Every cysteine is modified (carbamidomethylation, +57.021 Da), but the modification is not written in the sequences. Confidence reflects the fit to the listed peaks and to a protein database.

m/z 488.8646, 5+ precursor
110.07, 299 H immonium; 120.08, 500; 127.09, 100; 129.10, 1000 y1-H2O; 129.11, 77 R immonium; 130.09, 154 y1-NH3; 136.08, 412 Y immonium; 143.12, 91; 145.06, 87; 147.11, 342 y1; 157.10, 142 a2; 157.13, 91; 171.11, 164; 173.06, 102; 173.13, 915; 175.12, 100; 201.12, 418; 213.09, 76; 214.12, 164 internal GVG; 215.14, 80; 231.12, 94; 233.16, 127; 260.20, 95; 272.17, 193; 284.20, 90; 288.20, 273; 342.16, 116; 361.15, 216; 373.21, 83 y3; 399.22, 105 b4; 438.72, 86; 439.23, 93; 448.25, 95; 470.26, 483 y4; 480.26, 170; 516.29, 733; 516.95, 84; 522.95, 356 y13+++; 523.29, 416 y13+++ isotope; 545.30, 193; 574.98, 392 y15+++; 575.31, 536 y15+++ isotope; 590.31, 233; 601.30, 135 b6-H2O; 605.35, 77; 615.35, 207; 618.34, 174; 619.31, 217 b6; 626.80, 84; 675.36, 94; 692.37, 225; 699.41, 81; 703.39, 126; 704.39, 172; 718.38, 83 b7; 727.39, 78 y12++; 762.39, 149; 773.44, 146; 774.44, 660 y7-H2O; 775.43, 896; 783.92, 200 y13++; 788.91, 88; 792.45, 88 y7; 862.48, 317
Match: SPLTYGVGVLNRYVEGKHPPEK
Certainty: 0.90
Also possible: nothing close
Elemental formula: C111H174N30O32; Calculated mass: 2439.2910 Da; Backbone bonds with an ion: 9 of 21; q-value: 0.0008; Measured neutral mass: 2439.287 Da; Residues whose order the peaks leave open: S1-T4, Y5-G6, G8-V9, N11-E15, G16-H18, P20-E21

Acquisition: The study covers Homo sapiens and Mus musculus. Conditions of this sample: strain: C57BL/6; material: cerebellum; genotype: wild type; extract: whole tissue lysate (8 M urea); method: Orbitrap Exploris 480. The protein sample was treated with trypsin for digestion. Peptide fragmentation: HCD.